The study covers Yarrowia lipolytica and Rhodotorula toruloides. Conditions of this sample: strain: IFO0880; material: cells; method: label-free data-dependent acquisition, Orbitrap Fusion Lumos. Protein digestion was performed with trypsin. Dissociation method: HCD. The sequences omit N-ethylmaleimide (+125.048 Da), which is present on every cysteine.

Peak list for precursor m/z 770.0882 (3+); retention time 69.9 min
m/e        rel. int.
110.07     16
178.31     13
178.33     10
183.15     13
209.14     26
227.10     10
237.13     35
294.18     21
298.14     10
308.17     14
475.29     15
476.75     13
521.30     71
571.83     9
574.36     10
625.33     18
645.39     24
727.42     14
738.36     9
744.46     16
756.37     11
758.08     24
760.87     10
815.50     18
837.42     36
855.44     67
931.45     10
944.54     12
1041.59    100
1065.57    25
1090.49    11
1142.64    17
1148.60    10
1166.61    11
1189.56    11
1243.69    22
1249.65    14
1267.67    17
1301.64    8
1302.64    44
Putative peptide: VAHPTYSVPITTPEAVAVLQSK (prob. 0.98)
Modified residues: none; Mass error: -2.0 ppm; Cleavages seen: 13 of 21; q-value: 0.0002; Observed mass: 2307.243 Da
Peaks accounted for:
1041.59 y10
521.30 y10²⁺
855.44 b8
837.42 b8-H2O
1065.57 b10
645.39 y6
1243.69 y12
815.50 y8
625.33 b12-H2O²⁺
1267.67 b12
1142.64 y11
744.46 y7
110.07 Imm-H
475.29 y4
308.17 b3
727.42 y14²⁺
1249.65 b12-H2O
476.75 b9²⁺
944.54 y9
756.37 b7
1166.61 b11
227.10 internal PE
574.36 y5
1148.60 b11-H2O
298.14 internal PEA
738.36 b7-H2O
571.83 y11²⁺